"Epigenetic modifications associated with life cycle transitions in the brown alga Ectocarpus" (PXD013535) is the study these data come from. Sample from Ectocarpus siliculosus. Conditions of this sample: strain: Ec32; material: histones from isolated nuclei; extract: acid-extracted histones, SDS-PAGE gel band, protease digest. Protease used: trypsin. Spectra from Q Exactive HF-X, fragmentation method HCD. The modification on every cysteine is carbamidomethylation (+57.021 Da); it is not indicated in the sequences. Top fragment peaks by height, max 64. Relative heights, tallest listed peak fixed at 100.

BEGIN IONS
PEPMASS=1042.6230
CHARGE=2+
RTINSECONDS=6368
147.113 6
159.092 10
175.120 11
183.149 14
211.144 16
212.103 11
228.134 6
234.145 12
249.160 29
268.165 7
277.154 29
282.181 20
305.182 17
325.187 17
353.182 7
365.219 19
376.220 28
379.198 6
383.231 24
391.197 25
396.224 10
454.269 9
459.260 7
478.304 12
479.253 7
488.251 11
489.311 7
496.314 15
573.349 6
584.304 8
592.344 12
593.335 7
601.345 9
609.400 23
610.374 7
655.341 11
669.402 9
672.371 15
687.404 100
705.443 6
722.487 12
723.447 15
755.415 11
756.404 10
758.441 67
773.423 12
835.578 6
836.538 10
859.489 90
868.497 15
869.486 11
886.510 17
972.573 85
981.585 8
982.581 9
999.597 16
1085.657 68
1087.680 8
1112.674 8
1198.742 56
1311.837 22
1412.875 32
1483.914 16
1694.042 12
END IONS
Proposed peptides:
* YLNPLATLLLLTAPTIAASK	99%
Matched intensity: 84%
Organism: Ectocarpus siliculosus
Neutral mass: 2083.231 Da
Residues the ladder does not order: Y1-L2, P14-I16
Ion assignments: 687.404 -> y7, 859.489 -> y9, 972.573 -> y10, 1085.657 -> y11, 758.441 -> y8, 1198.742 -> y12, 1412.875 -> y14, 277.154 -> b2, 249.160 -> a2, 376.220 -> y4, 391.197 -> b3, 383.231 -> int(PLAT), 609.400 -> int(PLATLL), 1311.837 -> y13, 282.181 -> int(PLA), 886.510 -> b8, 325.187 -> int(LNP), 305.182 -> y3, 999.597 -> b9, 211.144 -> int(PL), 1483.914 -> y15, 868.497 -> b8-H2O, 672.371 -> b6, 496.314 -> int(PLATL), 183.149 -> int(PL-CO), 773.423 -> b7, 234.145 -> y2, 1694.042 -> y17, 755.415 -> b7-H2O, 869.486 -> b8-NH3, 488.251 -> b4, 212.103 -> int(NP), 655.341 -> b6-NH3, 396.224 -> int(NPLA), 982.581 -> b9-H2O isotope, 669.402 -> y7-H2O, 454.269 -> int(PTIAA), 981.585 -> b9-H2O, 1112.674 -> b10, 584.304 -> b5-NH3, 147.113 -> y1, 228.134 -> int(LN)